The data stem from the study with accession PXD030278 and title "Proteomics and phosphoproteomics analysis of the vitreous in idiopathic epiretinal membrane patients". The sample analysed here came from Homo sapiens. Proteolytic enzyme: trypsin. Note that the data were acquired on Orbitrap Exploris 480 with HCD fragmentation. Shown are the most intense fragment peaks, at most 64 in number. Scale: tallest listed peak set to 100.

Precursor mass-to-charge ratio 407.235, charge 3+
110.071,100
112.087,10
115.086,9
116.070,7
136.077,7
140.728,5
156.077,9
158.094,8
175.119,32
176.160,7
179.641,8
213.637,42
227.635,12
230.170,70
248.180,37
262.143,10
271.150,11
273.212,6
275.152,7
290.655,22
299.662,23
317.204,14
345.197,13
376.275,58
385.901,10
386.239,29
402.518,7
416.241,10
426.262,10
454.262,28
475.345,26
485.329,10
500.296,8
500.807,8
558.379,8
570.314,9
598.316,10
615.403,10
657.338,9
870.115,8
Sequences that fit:
  [TMT6plex]-SHSGM[Oxidation]VK[TMT6plex]	99%
Modifications: a TMT 6/10/11-plex tag on the N-terminus, oxidation on M5 and a TMT 6/10/11-plex tag on K7; Calculated monoisotopic mass: 1218.6796 Da; Explained intensity: 57%; Bond coverage: 6 of 6; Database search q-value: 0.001; Protein match: Golgi-resident adenosine 3',5'-bisphosphate 3'-phosphatase (BPNT2, Q9NX62); Location: 244-250; Residues the ladder does not order: none
Annotation: 110.07 immonium H, 227.64 b2²⁺, 230.17 tag ion, 262.14 b3-H2O²⁺, 271.15 b3²⁺, 290.66 b4-H2O²⁺, 299.66 b4²⁺, 317.20 b1, 376.28 y1, 385.90 parent-CH4SO³⁺, 454.26 b2, 475.35 y2, 558.38 y3-CH4SO, 598.32 b4, 615.40 y4-CH4SO